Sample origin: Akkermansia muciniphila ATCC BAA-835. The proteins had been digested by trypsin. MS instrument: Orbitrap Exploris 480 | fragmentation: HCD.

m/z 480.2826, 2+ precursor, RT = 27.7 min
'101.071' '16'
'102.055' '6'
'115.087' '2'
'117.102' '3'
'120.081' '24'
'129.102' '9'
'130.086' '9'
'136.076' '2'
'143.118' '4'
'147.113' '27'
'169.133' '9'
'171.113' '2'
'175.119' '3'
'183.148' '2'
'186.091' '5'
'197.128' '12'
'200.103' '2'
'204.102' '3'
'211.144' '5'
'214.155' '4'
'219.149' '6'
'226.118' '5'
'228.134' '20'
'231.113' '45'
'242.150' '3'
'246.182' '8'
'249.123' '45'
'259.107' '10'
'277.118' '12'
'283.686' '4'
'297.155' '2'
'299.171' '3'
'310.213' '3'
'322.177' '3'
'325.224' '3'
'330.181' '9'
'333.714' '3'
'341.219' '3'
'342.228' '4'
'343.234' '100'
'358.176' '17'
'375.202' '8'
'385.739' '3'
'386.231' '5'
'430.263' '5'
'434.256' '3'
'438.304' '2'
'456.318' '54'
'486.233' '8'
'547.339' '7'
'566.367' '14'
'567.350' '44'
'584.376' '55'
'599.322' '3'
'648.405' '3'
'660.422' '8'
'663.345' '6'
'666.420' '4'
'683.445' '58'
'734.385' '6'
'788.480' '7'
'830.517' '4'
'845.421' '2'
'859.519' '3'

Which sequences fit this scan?
EFVQLPVK (confidence 99%)

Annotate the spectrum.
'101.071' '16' imm Q
'102.055' '6' a1
'115.087' '2' ?
'117.102' '3' ?
'120.081' '24' imm F
'129.102' '9' y1-H2O
'130.086' '9' y1-NH3
'136.076' '2' ?
'143.118' '4' ?
'147.113' '27' y1
'169.133' '9' int(PV-CO)
'171.113' '2' ?
'175.119' '3' ?
'183.148' '2' int(LP-CO)
'186.091' '5' ?
'197.128' '12' int(PV)
'200.103' '2' ?
'204.102' '3' ?
'211.144' '5' int(LP)
'214.155' '4' int(QL-CO)
'219.149' '6' ?
'226.118' '5' ?
'228.134' '20' int(VQ)
'231.113' '45' ?
'242.150' '3' int(QL)
'246.182' '8' y2
'249.123' '45' a2
'259.107' '10' b2-H2O
'277.118' '12' b2
'283.686' '4' ?
'297.155' '2' ?
'299.171' '3' ?
'310.213' '3' int(LPV)
'322.177' '3' ?
'325.224' '3' y3-H2O
'330.181' '9' ?
'333.714' '3' y6-NH3^2
'341.219' '3' int(VQL)
'342.228' '4' y6^2
'343.234' '100' y3
'358.176' '17' b3-H2O
'375.202' '8' int(FVQ)
'385.739' '3' ?
'386.231' '5' ?
'430.263' '5' ?
'434.256' '3' ?
'438.304' '2' y4-H2O
'456.318' '54' y4
'486.233' '8' b4-H2O
'547.339' '7' ?
'566.367' '14' ?
'567.350' '44' y5-NH3
'584.376' '55' y5
'599.322' '3' b5-H2O
'648.405' '3' ?
'660.422' '8' ?
'663.345' '6' ?
'666.420' '4' y6-NH3
'683.445' '58' y6
'734.385' '6' ?
'788.480' '7' ?
'830.517' '4' y7
'845.421' '2' ?
'859.519' '3' ?

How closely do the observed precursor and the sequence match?
Theory gives m/z 480.2817; the error is then +2.0 ppm.

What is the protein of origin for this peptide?
Peptidase S11 D-alanyl-D-alanine carboxypeptidase 1 (Amuc_1480, B2UL29), residues 310 to 317.

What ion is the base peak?
Assignment for m/z 343.234: y3, i.e. the last 3 residues (PVK), charge 1+.